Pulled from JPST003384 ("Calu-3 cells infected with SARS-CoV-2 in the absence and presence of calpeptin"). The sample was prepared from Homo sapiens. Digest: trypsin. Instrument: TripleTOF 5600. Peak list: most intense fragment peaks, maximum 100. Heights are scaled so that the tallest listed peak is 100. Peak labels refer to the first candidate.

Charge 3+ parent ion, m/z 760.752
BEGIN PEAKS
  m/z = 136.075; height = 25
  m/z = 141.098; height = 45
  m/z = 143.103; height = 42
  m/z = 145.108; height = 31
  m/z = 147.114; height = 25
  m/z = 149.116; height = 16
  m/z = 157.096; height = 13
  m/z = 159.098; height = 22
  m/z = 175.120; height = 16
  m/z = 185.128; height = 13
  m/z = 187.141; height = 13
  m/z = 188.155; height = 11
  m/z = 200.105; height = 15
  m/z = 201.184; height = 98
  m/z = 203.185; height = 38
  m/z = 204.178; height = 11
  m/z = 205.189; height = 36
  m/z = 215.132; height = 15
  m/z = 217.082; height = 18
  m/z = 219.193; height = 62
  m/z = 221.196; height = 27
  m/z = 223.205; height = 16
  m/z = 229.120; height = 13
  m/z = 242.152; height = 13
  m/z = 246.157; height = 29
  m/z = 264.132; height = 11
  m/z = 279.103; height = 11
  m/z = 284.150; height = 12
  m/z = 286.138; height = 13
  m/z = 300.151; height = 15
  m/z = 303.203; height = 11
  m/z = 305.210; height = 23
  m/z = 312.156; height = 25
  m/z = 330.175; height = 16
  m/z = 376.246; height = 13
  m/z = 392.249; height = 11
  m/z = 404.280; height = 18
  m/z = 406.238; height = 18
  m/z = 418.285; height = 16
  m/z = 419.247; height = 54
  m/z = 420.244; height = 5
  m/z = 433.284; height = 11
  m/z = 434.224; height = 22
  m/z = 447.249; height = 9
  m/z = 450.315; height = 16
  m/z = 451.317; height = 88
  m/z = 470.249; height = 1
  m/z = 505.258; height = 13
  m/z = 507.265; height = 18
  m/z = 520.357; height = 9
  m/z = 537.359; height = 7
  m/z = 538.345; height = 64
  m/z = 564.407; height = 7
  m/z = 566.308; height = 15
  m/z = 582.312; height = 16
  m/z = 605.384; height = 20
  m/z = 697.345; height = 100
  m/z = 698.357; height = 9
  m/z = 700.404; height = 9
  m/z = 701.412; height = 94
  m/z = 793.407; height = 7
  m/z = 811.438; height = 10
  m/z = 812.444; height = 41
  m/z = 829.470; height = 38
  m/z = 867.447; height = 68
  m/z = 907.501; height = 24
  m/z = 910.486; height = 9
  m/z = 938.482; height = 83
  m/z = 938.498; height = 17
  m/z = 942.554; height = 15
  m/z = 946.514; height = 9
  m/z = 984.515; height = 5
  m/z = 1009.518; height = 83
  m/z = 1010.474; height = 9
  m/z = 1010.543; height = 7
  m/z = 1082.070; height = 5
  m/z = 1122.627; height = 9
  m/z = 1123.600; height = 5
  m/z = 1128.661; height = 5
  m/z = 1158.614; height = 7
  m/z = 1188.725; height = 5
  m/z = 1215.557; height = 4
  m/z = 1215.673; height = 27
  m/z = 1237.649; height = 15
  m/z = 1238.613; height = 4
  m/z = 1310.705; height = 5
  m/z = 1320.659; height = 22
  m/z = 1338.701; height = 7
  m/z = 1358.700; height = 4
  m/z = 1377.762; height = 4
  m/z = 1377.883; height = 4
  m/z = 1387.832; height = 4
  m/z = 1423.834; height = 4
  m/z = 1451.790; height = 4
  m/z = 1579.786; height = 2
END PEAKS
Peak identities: y1 +K(itraq8) (451.317), y2 +S (538.345), y3 +Y (701.412), y4 +Q (829.470), y5 +I (942.554), y7 +DT (1158.614), b1 +(itraq8)-N (419.247), b2 +Y (582.312), b3 +D (697.345), b5 +IG (867.447), b6 +A (938.482), b7 +A (1009.518), b8 +L (1122.627), b9 +D (1237.649), b10 +T (1338.701), b11 +I (1451.790), y4-NH3 (812.444), y4-H2O^2+ (406.238), b4-NH3 (793.407), b10-H2O (1320.659), a6 (910.486), int. AL (185.128), int. GAA (200.105), int. DT (217.082), int. DIG (286.138), imm. Y (136.075), tag ion (305.210)
Top candidate: (itraq8)-NYDIGAALDTIQYSK(itraq8) (prob. 99%)
Calculated mass: 2279.2259 Da
Explained intensity: 47%
Backbone bonds with an ion: 13 of 14
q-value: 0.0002
Protein match: Sequestosome-1 (SQSTM1, Q13501)
Neutral mass: 2279.234 Da
Residues whose order the peaks leave open: I4-G5